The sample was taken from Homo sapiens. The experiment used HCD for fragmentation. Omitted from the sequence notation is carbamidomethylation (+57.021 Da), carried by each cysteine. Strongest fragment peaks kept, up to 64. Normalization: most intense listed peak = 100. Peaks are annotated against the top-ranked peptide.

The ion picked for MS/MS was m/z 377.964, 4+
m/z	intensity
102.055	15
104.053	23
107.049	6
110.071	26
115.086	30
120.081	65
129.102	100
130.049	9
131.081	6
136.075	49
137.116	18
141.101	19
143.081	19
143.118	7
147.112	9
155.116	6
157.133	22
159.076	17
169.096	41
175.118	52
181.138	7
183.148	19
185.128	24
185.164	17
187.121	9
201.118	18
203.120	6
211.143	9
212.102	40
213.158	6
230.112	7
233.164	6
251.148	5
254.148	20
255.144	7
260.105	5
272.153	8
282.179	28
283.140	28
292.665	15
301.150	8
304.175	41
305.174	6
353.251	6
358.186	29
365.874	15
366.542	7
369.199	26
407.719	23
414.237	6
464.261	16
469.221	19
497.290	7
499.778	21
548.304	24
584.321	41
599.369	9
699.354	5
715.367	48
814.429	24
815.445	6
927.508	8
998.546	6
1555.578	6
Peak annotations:
y1 +R 175.118
y3 +GH 369.199
y4 +K 497.290
y5 +S 584.321
y5++ 292.665
y6 +M 715.367
y6++ 358.186
y7 +V 814.429
y7++ 407.719
y7+++ 272.153
y8 +L 927.508
y8++ 464.261
y9 +A 998.546
y9++ 499.778
y10++ +P 548.304
y10+++ 365.874
b2 +AA 143.081
b3 +S 230.112
b4 +A 301.150
b5 +L 414.237
b3-H2O 212.102
b4-H2O 283.140
a2 115.086
int(AS-CO) 131.081
int(PA-CO) 141.101
int(AL-CO) 157.133
int(AS) 159.076
int(PA) 169.096
int(LP-CO) 183.148
int(AL) 185.128
int(LV-CO) 185.164
int(LP) 211.143
int(LV) 213.158
int(ALP) 282.179
imm M 104.053
imm H 110.071
ID: AASALPALVMSKGHR (confidence 0.99)
Modified residues: none
Chemical formula: C65H113N21O18S
Explained intensity: 62%
Backbone bonds with an ion: 12 of 14
From protein: Large ribosomal subunit protein uL4 (RPL4, P36578)
Protein positions: 129-143
Observed mass: 1507.827 Da
Stretches of unproven order: G13-H14